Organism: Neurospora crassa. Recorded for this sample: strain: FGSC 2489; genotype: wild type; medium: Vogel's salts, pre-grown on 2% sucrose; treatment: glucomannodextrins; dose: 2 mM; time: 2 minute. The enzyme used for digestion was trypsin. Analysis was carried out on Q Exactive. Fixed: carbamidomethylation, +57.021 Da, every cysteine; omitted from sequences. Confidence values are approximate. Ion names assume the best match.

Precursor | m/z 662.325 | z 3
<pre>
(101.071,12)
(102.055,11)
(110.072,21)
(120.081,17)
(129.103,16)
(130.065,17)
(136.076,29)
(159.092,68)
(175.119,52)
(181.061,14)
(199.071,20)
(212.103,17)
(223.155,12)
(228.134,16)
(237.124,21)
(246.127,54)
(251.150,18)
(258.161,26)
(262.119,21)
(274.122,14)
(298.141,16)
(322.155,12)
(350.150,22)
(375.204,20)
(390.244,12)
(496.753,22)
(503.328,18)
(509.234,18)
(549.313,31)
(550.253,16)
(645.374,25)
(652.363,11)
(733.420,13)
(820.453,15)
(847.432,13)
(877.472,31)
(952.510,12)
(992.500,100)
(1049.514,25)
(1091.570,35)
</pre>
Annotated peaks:
mz,ion
175.119,y1
390.244,y3
503.328,y4
733.420,y6
820.453,y7
877.472,y8
992.500,y9
496.753,y9(2+)
1091.570,y10
199.071,b2-18
298.141,b3-18
102.055,a1
228.134,internal VQ
322.155,internal YW-28
350.150,internal YW
101.071,imm. Q
136.076,imm. Y
159.092,imm. W
Proposed peptide: ESVQTYWVN[+0.9840]GSTEISKR
Reliability: 99%
Explained intensity: 54% | Bonds covered: 8 of 16 | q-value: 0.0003 | Observed mass: 1983.953 Da | Order not shown by the fragments: E1-W7, T12-E13, S15-K16